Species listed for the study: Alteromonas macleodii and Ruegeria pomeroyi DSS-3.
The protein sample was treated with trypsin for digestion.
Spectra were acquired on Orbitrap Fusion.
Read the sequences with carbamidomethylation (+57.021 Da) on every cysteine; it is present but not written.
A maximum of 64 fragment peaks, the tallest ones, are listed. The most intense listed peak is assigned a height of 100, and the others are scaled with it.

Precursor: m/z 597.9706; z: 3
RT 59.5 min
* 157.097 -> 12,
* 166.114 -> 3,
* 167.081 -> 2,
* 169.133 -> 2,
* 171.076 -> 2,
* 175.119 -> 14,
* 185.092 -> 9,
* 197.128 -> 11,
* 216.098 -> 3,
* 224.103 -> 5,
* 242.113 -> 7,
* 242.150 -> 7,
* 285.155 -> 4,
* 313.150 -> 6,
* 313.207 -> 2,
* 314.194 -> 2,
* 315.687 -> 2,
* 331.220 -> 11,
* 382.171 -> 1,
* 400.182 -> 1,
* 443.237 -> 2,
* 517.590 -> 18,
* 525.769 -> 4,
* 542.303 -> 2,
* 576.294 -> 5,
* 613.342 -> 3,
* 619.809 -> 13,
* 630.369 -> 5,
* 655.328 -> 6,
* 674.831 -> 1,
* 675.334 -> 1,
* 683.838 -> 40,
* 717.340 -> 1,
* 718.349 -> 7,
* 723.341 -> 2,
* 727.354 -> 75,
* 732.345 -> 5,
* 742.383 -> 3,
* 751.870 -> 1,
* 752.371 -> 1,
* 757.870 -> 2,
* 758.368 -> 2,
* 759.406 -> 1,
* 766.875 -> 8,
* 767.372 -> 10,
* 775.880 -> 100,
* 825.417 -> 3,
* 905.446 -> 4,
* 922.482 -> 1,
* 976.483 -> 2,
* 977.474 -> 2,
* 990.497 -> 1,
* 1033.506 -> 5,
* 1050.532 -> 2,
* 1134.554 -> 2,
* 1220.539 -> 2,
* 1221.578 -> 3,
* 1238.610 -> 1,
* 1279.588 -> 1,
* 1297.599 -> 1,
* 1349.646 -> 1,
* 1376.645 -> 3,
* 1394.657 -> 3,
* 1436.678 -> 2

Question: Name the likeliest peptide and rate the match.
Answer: AAVPSGASTGAYEAVERR, 99%

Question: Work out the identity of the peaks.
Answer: y1 +R at 175.119, y2 +R at 331.220, y2^2 at 166.114, y5 +AVE at 630.369, y5^2 at 315.687, y6 +E at 759.406, y9 +GAY at 1050.532, y9^2 at 525.769, y10^2 +T at 576.294, y11 +S at 1238.610, y11^2 at 619.809, y12^2 +A at 655.328, y13^2 +G at 683.838, y14^2 +S at 727.354, y15^2 +P at 775.880, y15^3 at 517.590, y16^2 +V at 825.417, b3 +AAV at 242.150, y2-H2O at 313.207, y2-NH3 at 314.194, y3-NH3 at 443.237, y4-NH3 at 542.303, y5-NH3 at 613.342, y7-NH3 at 905.446, y8-NH3 at 976.483, y10-NH3 at 1134.554, y11-NH3 at 1221.578, y13-NH3 at 1349.646, y13-H2O^2 at 674.831, y14-NH3 at 1436.678, y14-H2O^2 at 718.349, y15-H2O^2 at 766.875, y15-NH3^2 at 767.372, int PS-CO at 157.097, int PS-H2O at 167.081, int VP-CO at 169.133, int PS at 185.092, int VP at 197.128, int SGA at 216.098, int PSG-H2O at 224.103, int PSG at 242.113, int PSGA at 313.150, int PSGAS at 400.182, y13-H2O^2+i at 675.334